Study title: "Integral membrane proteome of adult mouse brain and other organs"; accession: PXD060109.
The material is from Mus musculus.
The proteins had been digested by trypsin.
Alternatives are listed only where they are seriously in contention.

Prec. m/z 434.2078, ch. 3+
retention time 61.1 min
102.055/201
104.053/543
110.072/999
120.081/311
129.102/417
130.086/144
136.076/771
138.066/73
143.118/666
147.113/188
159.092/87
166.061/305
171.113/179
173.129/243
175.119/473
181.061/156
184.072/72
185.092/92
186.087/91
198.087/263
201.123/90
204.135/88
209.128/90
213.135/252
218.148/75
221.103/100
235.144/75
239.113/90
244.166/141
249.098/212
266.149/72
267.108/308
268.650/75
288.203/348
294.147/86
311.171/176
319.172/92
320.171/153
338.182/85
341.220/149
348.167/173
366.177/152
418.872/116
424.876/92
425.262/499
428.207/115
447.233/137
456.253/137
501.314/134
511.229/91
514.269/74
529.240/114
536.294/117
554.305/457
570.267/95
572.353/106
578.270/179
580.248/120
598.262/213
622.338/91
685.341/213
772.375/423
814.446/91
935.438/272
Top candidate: (fo)-HTVYSMEHIR
How sure: more likely than not, 80%
Other contenders: HT(fo)VYSMEHIR (less likely, 5%)
Too few site-determining ions to place the modification firmly.
Source protein: Alpha-actinin-3 (Actn3, O88990) | Taxon: Mus musculus | Neutral mass: 1299.602 Da
Fragment matches, assuming the first: {"E immonium": 102.06, "M immonium": 104.05, "H immonium": 110.07, "Y immonium": 136.08, "a1": 138.07, "b1": 166.06, "internal TV-CO": 173.13, "y1": 175.12, "internal TV": 201.12, "y3++": 213.14, "a2": 239.11, "b2-H2O": 249.10, "b2": 267.11, "y4-H2O++": 268.65, "y2": 288.20, "a3": 338.18, "b3-H2O": 348.17, "b3": 366.18, "y3": 425.26, "p-H2O+++": 428.21, "b4-H2O": 511.23, "b4": 529.24, "y4-H2O": 536.29, "y4": 554.31, "b5-H2O": 598.26, "y5": 685.34, "y6": 772.38, "y7": 935.44}